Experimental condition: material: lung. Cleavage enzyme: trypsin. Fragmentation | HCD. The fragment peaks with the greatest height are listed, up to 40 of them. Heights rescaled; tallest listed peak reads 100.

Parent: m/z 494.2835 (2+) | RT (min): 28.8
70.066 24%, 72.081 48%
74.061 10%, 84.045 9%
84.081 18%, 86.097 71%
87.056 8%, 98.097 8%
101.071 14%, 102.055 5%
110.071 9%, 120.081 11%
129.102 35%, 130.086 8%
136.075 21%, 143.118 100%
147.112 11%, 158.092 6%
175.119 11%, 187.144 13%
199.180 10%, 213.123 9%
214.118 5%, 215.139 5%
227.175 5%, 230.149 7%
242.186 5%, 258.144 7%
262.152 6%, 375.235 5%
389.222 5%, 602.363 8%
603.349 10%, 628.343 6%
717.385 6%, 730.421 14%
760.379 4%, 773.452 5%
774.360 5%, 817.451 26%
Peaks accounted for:
175.119  y1 +R
262.152  y2 +S
375.235  y3 +I
602.363  y5 +NL
730.421  y6 +Q
817.451  y7 +S
258.144  b2 +[Carbamidomethyl]-LS
158.092  y1-NH3
143.118  a1
230.149  a2
199.180  int(LI-CO)
227.175  int(LI)
84.045  Imm-Q-NH3
86.097  Imm-L/I
87.056  Imm-N
101.071  Imm-Q
Match: [Carbamidomethyl]-LSQNLISR
Posterior probability: 85%
Also possible: other [15%]
Modifications: carbamidomethylation on the N-terminus; Monoisotopic mass: 986.5509 Da; Precursor error: +1.6 ppm; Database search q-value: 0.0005; Stretches of unproven order: N4-L5